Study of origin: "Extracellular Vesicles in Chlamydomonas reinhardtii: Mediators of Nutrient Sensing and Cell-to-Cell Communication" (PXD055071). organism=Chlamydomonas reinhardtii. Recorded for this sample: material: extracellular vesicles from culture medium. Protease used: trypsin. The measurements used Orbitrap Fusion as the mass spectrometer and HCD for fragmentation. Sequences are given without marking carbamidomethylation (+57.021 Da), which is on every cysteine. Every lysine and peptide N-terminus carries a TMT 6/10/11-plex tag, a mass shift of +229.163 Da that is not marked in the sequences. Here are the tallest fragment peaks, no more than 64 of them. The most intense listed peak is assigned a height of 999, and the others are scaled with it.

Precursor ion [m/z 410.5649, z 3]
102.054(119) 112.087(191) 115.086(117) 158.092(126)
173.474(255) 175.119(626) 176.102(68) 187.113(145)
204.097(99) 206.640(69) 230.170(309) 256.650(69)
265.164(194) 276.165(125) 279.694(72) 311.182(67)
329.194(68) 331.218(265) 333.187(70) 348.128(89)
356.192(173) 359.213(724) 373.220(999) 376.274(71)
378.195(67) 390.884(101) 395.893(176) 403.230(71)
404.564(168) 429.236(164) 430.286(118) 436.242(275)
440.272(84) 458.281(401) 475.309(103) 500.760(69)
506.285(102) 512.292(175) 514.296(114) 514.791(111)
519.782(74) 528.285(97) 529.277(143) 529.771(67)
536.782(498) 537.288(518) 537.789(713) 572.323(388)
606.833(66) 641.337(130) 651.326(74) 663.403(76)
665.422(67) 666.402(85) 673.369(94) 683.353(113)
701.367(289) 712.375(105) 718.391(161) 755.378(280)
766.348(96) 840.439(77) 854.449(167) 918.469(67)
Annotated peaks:
- 175.119: y(1) +R
- 276.165: y(2) +T
- 373.220: y(3) +P
- 187.113: y(3)^2+
- 265.164: y(4)^2+ +R
- 436.242: y(7)^2+ +VNE
- 359.213: b(1) +E
- 458.281: b(2) +V
- 572.323: b(3) +N
- 701.367: b(4) +E
- 429.236: b(5)^2+ +R
- 528.285: b(7)^2+ +PT
- 158.092: y(1)-NH3
- 356.192: y(3)-NH3
- 512.292: y(4)-NH3
- 256.650: y(4)-NH3^2+
- 641.337: y(5)-NH3
- 755.378: y(6)-NH3
- 378.195: y(6)-NH3^2+
- 854.449: y(7)-NH3
- 440.272: b(2)-H2O
- 683.353: b(4)-H2O
- 840.439: b(5)-NH3
- 331.218: a(1)
- 430.286: a(2)
- 673.369: a(4)
- 404.564: precursor-H2O^3+
- 102.054: E immonium
- 112.087: R-NH3 immonium
- 230.170: cleaved tag
Interpretation: EVNERPTR
Assignment confidence: 99%
Mods: only the fixed ones | Molecular formula: C48[13C]4H89N16[15N]O17 | Matched intensity: 60% | Measured neutral mass: 1228.673 Da